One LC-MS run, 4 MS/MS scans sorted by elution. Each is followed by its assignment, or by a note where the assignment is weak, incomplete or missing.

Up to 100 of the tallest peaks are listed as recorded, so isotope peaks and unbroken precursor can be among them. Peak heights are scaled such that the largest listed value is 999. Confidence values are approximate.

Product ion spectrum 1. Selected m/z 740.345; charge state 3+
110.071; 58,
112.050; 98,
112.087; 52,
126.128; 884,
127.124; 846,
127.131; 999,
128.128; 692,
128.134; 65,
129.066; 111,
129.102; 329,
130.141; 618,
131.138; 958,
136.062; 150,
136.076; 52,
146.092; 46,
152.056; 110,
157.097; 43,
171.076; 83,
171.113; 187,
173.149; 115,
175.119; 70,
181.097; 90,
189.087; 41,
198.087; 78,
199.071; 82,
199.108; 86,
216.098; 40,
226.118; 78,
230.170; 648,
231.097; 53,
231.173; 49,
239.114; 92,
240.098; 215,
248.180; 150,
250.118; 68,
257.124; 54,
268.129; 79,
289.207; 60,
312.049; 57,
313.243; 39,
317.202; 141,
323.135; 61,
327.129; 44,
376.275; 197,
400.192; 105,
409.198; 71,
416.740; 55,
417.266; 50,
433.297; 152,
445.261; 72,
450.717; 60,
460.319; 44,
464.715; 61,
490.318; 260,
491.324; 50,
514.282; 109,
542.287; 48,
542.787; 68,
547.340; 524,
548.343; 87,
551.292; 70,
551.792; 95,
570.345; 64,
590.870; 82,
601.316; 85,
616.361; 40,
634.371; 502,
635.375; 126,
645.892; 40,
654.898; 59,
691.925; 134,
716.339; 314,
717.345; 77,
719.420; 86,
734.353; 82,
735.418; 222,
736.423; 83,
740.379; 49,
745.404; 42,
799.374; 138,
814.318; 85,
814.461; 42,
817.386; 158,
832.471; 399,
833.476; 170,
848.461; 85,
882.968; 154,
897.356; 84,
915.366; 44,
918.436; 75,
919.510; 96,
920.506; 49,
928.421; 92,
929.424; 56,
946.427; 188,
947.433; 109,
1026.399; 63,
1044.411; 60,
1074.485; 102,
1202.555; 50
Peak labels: 376.28 is y1; 433.30 is y2; 490.32 is y3; 547.34 is y4; 634.37 is y5; 735.42 is y6; 832.47 is y7; 416.74 is y7++; 919.51 is y8; 317.20 is b1; 445.26 is b2; 814.32 is b5; 915.37 is b6; 1044.41 is b7; 616.36 is y5-H2O; 814.46 is y7-H2O; 514.28 is b3-H3PO4; 601.32 is b4-H3PO4; 716.34 is b5-H3PO4; 817.39 is b6-H3PO4; 897.36 is b6-H2O; 946.43 is b7-H3PO4; 1026.40 is b7-H2O; 1074.49 is b8-H3PO4; 1202.56 is b9-H3PO4; 289.21 is a1; 417.27 is a2; 171.08 is internal TS-H2O; 171.11 is internal PT-CO; 181.10 is internal PT-H2O; 189.09 is internal TS; 198.09 is internal QS-H2O; 199.11 is internal PT; 216.10 is internal QS; 231.10 is internal TE; 257.12 is internal QQ; 230.17 is tag ion; 126.13 is reporter; 127.12 is reporter; 127.13 is reporter; 128.13 is reporter; 128.13 is reporter; 130.14 is reporter; 131.14 is reporter; 231.17 is tag ion isotope; 491.32 is y3 isotope; 548.34 is y4 isotope; 635.38 is y5 isotope; 717.35 is b5-H3PO4 isotope; 736.42 is y6 isotope; 833.48 is y7 isotope; 920.51 is y8 isotope; 947.43 is b7-H3PO4 isotope
Best match: (tmt)-SQS(ph)SDTEQQSPTSGGGK(tmt) (favoured, 80%) / (tmt)-SQSS(ph)DTEQQSPTSGGGK(tmt) (outside chance, 20%)
Neutral mass: 2218.013 Da

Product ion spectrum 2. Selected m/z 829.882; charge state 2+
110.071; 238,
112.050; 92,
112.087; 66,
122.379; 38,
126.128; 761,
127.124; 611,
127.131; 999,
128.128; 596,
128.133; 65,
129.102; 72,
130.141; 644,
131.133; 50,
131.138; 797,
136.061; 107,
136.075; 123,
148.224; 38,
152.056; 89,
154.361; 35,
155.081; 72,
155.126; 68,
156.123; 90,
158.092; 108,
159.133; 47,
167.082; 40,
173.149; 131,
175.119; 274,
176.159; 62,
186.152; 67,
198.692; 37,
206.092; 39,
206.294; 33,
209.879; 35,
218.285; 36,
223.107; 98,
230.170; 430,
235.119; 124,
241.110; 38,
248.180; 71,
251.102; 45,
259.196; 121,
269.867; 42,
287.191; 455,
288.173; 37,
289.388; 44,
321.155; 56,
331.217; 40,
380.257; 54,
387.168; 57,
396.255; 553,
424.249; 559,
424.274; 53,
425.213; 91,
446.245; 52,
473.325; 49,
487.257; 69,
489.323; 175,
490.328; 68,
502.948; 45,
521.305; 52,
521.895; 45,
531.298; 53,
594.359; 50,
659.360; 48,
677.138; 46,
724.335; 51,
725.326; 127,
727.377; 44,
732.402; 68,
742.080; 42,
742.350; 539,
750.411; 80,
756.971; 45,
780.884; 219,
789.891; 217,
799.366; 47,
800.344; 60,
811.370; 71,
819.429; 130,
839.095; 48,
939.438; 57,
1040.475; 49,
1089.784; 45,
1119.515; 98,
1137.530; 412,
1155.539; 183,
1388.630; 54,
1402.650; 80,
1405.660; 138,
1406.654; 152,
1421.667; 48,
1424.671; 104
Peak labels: 175.12 is y1; 425.21 is y3; 742.35 is y6; 287.19 is b1; 424.25 is b2; 521.31 is b3; 750.41 is b5; 158.09 is y1-NH3; 321.16 is y2-NH3; 724.34 is y6-H2O; 725.33 is y6-NH3; 811.37 is y7-H3PO4; 939.44 is y8-H3PO4; 1040.48 is y9-H3PO4; 1137.53 is y10-H3PO4; 732.40 is b5-H2O; 819.43 is b6-H3PO4; 487.26 is b8-H3PO4++; 259.20 is a1; 396.26 is a2; 780.88 is p-H3PO4++; 155.08 is internal PG; 223.11 is internal YS-CO; 235.12 is internal HP; 251.10 is internal YS; 110.07 is Imm-H; 112.09 is Imm-R-NH3; 136.08 is Imm-Y; 230.17 is tag ion; 126.13 is reporter; 127.12 is reporter; 127.13 is reporter; 128.13 is reporter; 128.13 is reporter; 130.14 is reporter; 131.13 is reporter; 131.14 is reporter
Best match: (tmt)-GHPTQS(ph)PGYSYR (secure, 99%)
Chemical formula: C67[13C]4H105N19[15N]O24P | Share of listed intensity explained: 73% | Neutral mass: 1657.749 Da

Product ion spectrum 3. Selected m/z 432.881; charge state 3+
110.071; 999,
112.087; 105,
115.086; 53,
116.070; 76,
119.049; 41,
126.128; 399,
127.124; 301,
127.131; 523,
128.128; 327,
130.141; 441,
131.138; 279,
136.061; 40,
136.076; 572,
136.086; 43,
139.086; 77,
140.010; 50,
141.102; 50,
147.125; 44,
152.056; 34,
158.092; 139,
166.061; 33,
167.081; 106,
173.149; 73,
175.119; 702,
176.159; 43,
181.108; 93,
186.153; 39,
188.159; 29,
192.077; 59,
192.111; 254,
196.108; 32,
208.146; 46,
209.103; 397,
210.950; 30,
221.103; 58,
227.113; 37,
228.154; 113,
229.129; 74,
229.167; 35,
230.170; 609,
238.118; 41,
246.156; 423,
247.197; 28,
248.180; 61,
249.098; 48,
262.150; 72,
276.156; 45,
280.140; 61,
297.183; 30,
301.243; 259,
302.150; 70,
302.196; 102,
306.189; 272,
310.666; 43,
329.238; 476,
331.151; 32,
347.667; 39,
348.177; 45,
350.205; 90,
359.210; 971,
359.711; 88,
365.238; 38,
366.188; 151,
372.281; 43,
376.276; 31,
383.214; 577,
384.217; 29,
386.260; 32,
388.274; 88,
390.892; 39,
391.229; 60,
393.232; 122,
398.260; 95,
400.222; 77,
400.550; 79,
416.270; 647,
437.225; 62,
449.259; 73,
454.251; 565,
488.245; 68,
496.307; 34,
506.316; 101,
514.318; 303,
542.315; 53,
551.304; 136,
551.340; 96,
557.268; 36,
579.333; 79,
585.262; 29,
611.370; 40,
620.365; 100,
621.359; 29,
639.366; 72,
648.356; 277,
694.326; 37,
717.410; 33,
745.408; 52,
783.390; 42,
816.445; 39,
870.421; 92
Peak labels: 175.12 is y1; 246.16 is y2; 383.21 is y3; 192.11 is y3++; 454.25 is y4; 551.30 is y5; 276.16 is y5++; 329.24 is b1; 416.27 is b2; 579.33 is b3; 158.09 is y1-NH3; 229.13 is y2-NH3; 366.19 is y3-NH3; 437.23 is y4-NH3; 310.67 is y6-H3PO4++; 783.39 is y7-H3PO4; 870.42 is y8-H3PO4; 398.26 is b2-H2O; 648.36 is b4-H3PO4; 745.41 is b5-H3PO4; 816.45 is b6-H3PO4; 301.24 is a1; 388.27 is a2; 551.34 is a3; 400.22 is p-H3PO4+++; 181.11 is internal AH-CO; 209.10 is internal AH; 280.14 is internal AHA; 110.07 is Imm-H; 112.09 is Imm-R-NH3; 136.08 is Imm-Y; 230.17 is tag ion; 126.13 is reporter; 127.12 is reporter; 127.13 is reporter; 128.13 is reporter; 130.14 is reporter; 131.14 is reporter; 384.22 is y3 isotope
Best match: (tmt)-VSYS(ph)PAHAR (secure, 99%)
Chemical formula: C51[13C]4H87N15[15N]O18P | Share of listed intensity explained: 69% | Neutral mass: 1295.621 Da

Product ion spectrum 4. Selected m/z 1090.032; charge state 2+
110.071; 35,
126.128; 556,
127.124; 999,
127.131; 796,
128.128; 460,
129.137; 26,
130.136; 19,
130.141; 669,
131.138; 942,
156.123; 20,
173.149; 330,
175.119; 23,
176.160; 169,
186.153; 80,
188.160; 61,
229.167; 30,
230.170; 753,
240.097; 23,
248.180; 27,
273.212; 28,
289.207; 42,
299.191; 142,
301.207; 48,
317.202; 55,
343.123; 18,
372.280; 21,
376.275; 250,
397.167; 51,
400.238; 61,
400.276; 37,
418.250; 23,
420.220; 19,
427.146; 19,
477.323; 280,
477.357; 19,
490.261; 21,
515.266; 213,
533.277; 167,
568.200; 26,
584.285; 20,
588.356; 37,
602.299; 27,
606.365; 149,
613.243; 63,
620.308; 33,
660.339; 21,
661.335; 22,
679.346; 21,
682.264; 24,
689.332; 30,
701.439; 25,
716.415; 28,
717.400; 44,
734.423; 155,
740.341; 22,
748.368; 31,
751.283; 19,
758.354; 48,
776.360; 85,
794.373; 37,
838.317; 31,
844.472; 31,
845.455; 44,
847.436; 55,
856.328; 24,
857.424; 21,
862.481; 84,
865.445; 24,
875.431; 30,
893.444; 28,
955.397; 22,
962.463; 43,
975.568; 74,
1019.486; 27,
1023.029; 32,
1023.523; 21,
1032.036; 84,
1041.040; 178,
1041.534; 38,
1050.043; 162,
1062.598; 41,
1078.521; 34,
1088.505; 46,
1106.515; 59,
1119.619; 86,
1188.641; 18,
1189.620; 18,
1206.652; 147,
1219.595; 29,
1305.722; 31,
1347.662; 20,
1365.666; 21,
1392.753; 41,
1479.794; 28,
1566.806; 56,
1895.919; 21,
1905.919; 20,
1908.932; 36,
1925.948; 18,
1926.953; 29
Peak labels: 376.28 is y1; 477.32 is y2; 606.37 is y3; 734.42 is y4; 862.48 is y5; 975.57 is y6; 1062.60 is y7; 1119.62 is y8; 1206.65 is y9; 1305.72 is y10; 1392.75 is y11; 1479.79 is y12; 1566.81 is y13; 397.17 is b1; 613.24 is b3; 588.36 is y3-H2O; 716.42 is y4-H2O; 717.40 is y4-NH3; 844.47 is y5-H2O; 845.46 is y5-NH3; 1188.64 is y9-H2O; 1189.62 is y9-NH3; 400.24 is b2-H3PO4; 515.27 is b3-H3PO4; 602.30 is b4-H3PO4; 682.26 is b4-H2O; 689.33 is b5-H3PO4; 776.36 is b6-H3PO4; 856.33 is b6-H2O; 875.43 is b7-H3PO4; 955.40 is b7-H2O; 962.46 is b8-H3PO4; 1019.49 is b9-H3PO4; 1106.52 is b10-H3PO4; 1219.60 is b11-H3PO4; 1347.66 is b12-H3PO4; 1041.04 is p-H3PO4++; 230.17 is tag ion; 126.13 is reporter; 127.12 is reporter; 127.13 is reporter; 128.13 is reporter; 129.14 is reporter; 130.14 is reporter; 130.14 is reporter; 131.14 is reporter; 1041.53 is p-H3PO4++ isotope
Best match: (tmt)-S(ph)TDSSSVSGSLQQETK(tmt) (favoured, 65%) / (tmt)-ST(ph)DSSSVSGSLQQETK(tmt) (outside chance, 20%) / (tmt)-STDS(ph)SSVSGSLQQETK(tmt) (outside chance, 5%)
Neutral mass: 2178.049 Da

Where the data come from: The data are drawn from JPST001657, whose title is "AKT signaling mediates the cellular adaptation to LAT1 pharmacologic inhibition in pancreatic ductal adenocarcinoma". Source organism: Homo sapiens. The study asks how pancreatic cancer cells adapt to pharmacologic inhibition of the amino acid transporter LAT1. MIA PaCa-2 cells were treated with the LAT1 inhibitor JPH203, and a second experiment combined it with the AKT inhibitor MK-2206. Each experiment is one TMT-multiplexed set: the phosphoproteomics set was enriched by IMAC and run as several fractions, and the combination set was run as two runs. The sample was digested using trypsin. Note that the instrument was Q Exactive.